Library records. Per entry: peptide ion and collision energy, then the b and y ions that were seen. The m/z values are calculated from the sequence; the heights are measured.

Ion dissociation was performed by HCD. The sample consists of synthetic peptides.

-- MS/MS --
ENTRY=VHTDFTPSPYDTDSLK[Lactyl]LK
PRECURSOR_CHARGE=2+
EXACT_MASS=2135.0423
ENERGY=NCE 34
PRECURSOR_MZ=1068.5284
M/Z	norm. int.	ion
147.113	0.09	y1
237.135	1.00	b2
260.197	0.11	y2
338.182	0.23	b3
453.209	0.16	b4
460.313	0.21	y3
573.397	0.06	y4
600.278	0.17	b5
626.327	0.03	y10 2+
660.429	0.19	y5
701.325	0.18	b6
775.456	0.06	y6
798.378	0.02	b7
876.504	0.13	y7
885.410	0.03	b8
991.531	0.06	y8
1018.994	0.03	y17 2+
1154.594	0.02	y9
1251.647	0.21	y10
1260.553	0.03	b11
1338.679	0.07	y11
1435.731	0.53	y12
1536.779	0.08	y13
1676.744	0.03	b15
1683.848	0.05	y14
1798.875	0.04	y15
1899.922	0.06	y16

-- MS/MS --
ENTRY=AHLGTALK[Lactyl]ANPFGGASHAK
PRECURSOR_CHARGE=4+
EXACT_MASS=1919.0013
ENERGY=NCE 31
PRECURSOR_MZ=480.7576
M/Z	norm. int.	ion
147.113	0.11	y1
178.108	0.01	y3 2+
209.103	0.26	b2
218.150	0.13	y2
221.624	0.01	y4 2+
257.143	0.01	y5 2+
285.653	0.05	y6 2+
291.152	0.07	y9 3+
314.164	0.08	y7 2+
322.187	0.18	b3
350.529	0.01	b10 3+
355.209	0.08	y3
379.209	0.04	b4
387.698	0.05	y8 2+
419.551	0.02	y12 3+
432.751	0.09	b8 2+
436.225	0.88	y9 2+
442.241	0.16	y4
468.269	0.05	b9 2+
480.257	0.95	b5
480.925	0.03	y14 3+
493.246	0.09	y10 2+
513.278	0.07	y5
525.291	0.04	b10 2+
528.765	0.05	y11 2+
551.294	0.59	b6
570.299	0.20	y6
571.309	0.05	y17 3+
573.817	0.01	b11 2+
627.321	1.00	y7
628.823	0.18	y12 2+
664.378	0.34	b7
685.365	0.04	y13 2+
774.389	0.22	y8
856.460	0.01	y17 2+
864.494	0.12	b8
871.442	0.31	y9
935.531	0.06	b9
985.485	0.11	y10
1049.574	0.02	b10
1056.522	0.04	y11
1256.638	0.01	y12

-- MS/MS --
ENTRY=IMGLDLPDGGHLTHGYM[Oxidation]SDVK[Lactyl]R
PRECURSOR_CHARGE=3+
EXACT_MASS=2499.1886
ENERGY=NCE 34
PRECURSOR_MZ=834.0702
M/Z	norm. int.	ion
175.119	0.31	y1
245.132	0.40	b2
302.153	0.67	b3
375.235	0.07	y2
415.237	0.02	b4
474.303	0.46	y3
530.264	0.26	b5
589.330	0.06	y4
590.774	0.03	y9 2+
641.298	0.02	y10 2+
643.348	0.04	b6
676.362	0.11	y5
697.840	0.02	y11 2+
766.370	0.09	y12 2+
794.880	0.03	y13 2+
823.391	0.47	y14 2+
823.398	0.47	y6
880.905	0.08	y15 2+
929.431	1.00	y16 2+
985.973	0.25	y17 2+
986.461	0.33	y7
1043.483	0.52	y8
1043.487	0.52	y18 2+
1100.029	0.05	y19 2+
1106.530	0.02	b11
1128.539	0.21	y20 2+
1163.546	0.04	b21 2+
1180.542	0.20	y9
1194.060	0.06	y21 2+
1219.614	0.08	b12
1281.589	0.26	y10
1394.673	0.11	y11
1645.775	0.02	y14
1857.855	0.02	y16

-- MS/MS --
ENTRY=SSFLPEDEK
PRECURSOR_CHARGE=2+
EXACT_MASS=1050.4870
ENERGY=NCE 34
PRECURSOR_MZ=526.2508
M/Z	norm. int.	ion
147.113	0.14	y1
175.071	0.15	b2
276.155	0.12	y2
309.142	0.04	y5 2+
322.140	0.12	b3
391.182	0.12	y3
435.224	0.01	b4
520.225	0.05	y4
617.278	1.00	y5
730.362	0.22	y6
877.430	0.12	y7

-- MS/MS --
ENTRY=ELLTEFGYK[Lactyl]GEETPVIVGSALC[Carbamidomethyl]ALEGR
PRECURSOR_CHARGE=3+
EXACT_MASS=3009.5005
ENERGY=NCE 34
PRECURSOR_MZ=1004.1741
M/Z	norm. int.	ion
175.119	0.22	y1
181.095	0.02	y3 2+
232.140	0.84	y2
243.134	0.59	b2
356.218	0.14	b3
361.183	0.50	y3
457.266	0.14	b4
474.267	0.29	y4
545.304	0.43	y5
586.308	0.16	b5
605.803	0.02	b10 2+
733.377	0.17	b6
785.370	0.03	b13 2+
790.398	0.09	b7
833.896	0.03	b14 2+
953.461	0.20	b8
1033.510	1.00	y10
1153.578	0.30	b9
1153.594	0.30	b21 2+
1210.599	0.10	b10
1339.642	0.11	b11
1468.684	0.12	b12
1569.732	0.24	b13
1765.853	0.06	b15

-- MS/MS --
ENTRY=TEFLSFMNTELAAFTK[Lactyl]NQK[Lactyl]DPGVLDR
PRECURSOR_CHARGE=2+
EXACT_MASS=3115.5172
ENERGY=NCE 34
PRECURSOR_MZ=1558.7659
M/Z	norm. int.	ion
175.119	0.21	y1
231.098	0.13	b2
378.166	0.11	b3
403.230	0.08	y3
656.373	1.00	y6
1732.886	0.09	y14

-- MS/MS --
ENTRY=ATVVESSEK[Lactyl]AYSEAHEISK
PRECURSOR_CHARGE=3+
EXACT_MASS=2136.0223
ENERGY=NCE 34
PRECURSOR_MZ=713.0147
M/Z	norm. int.	ion
147.113	0.12	y1
173.092	0.15	b2
234.145	0.13	y2
272.160	0.10	b3
347.229	0.05	y3
371.229	0.02	b4
476.271	0.06	y4
532.256	0.01	y9 2+
613.330	1.00	y5
667.833	0.04	y11 2+
684.367	0.07	y6
732.354	0.03	y12 2+
775.870	0.04	y13 2+
803.378	0.05	b8
813.410	0.05	y7
819.386	0.09	y14 2+
883.908	0.08	y15 2+
900.442	0.19	y8
933.442	0.08	y16 2+
1063.505	0.32	y9
1134.543	0.28	y10
1334.659	0.09	y11
1463.701	0.02	y12
1550.733	0.03	y13
1637.765	0.02	y14

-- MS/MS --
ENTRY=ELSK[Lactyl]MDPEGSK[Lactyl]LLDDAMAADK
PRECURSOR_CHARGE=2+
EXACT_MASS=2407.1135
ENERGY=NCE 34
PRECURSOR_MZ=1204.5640
M/Z	norm. int.	ion
147.113	0.44	y1
243.134	0.43	b2
262.140	0.61	y2
330.166	0.23	b3
333.177	0.48	y3
404.214	1.00	y4
530.282	0.36	b4
535.254	0.47	y5
721.319	0.63	y7
776.349	0.27	b6
836.345	0.53	y8
949.430	0.66	y9
1062.514	0.52	y10
1262.630	0.30	y11
1632.779	0.81	y15